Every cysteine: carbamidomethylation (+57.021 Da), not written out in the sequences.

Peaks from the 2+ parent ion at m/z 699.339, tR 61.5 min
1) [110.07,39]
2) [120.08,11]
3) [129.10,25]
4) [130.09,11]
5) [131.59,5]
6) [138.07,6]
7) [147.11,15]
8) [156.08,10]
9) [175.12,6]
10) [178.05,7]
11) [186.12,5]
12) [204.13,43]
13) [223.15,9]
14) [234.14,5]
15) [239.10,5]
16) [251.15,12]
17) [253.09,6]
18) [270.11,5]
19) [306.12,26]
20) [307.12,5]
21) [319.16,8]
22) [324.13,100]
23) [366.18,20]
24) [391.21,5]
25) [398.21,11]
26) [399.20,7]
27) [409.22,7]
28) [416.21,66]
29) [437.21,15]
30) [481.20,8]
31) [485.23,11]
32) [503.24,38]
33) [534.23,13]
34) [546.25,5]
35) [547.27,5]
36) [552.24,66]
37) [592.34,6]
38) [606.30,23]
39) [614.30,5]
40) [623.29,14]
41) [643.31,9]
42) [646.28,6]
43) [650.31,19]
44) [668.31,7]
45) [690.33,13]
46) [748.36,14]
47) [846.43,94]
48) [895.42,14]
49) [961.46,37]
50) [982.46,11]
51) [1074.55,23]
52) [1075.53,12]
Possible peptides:
- ADHLDPVFSPDGK, firm, 99%
Modifications: none
Elemental formula: C62H92N16O21
Intensity explained: 85%
Protein's organism: Bacillus atrophaeus
Interpreted peaks:
* 324.13 = b3
* 846.43 = y8
* 552.24 = b5
* 416.21 = y4
* 204.13 = y2
* 110.07 = imm. H
* 503.24 = y5
* 961.46 = y9
* 306.12 = b3-H2O
* 129.10 = y1-H2O
* 606.30 = y11^2
* 1074.55 = y10
* 366.18 = internal DHL
* 650.31 = y6
* 147.11 = y1
* 437.21 = b4
* 748.36 = b7
* 690.33 = precursor-H2O^2
* 534.23 = b5-H2O
* 251.15 = internal HL
* 485.23 = y5-H2O
* 982.46 = b9
* 130.09 = y1-NH3
* 120.08 = imm. F
* 223.15 = internal HL-CO
* 643.31 = internal PVFSPD
* 481.20 = internal DHLD
* 319.16 = y3
* 409.22 = a4
* 253.09 = internal DH
* 186.12 = y2-H2O
* 270.11 = internal PDG

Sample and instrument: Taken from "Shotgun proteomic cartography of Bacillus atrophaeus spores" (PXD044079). Taxonomy: Bacillus atrophaeus ATCC 9372. Conditions of this sample: strain: ATCC 9372; material: spores; extract: SDS-PAGE single band, trypsin digest. Proteins were cut into peptides with trypsin. Which instrument? Q Exactive HF.